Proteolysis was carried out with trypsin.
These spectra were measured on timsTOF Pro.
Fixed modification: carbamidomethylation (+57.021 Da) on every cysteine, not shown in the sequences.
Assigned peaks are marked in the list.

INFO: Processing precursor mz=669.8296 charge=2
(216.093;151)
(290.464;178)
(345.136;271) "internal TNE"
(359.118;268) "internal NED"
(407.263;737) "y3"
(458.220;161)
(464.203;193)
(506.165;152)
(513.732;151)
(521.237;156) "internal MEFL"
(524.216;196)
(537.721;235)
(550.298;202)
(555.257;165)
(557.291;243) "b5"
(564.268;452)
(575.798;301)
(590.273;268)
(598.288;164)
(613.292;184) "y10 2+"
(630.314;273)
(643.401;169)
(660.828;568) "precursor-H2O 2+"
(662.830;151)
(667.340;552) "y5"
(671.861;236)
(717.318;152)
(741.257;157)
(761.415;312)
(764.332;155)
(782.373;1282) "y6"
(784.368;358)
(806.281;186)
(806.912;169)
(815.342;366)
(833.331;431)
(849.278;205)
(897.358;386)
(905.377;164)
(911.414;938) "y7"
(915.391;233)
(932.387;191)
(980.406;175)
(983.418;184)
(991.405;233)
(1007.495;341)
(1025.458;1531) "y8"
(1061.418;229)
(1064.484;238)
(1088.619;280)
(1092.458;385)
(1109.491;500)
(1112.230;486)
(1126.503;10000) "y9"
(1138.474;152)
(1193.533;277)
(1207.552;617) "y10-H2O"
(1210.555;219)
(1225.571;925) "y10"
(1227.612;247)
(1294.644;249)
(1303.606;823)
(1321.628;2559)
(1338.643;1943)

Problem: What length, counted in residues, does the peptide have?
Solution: The peptide has 11 residues.

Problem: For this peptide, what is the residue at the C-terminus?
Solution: Lysine, i.e. K.

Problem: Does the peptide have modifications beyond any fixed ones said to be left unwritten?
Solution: Negative.

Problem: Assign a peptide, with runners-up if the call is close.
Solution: IVTNEDMEFLK
Confidence: 99%

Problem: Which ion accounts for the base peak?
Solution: mz=1126.503; ion=y9; description=the last 9 residues (TNEDMEFLK), charge 1+

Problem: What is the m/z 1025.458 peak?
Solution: The ion y8 gives the peak at m/z 1025.458; it corresponds to the last 8 residues (NEDMEFLK), charge 1+.

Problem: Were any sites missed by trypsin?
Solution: Zero.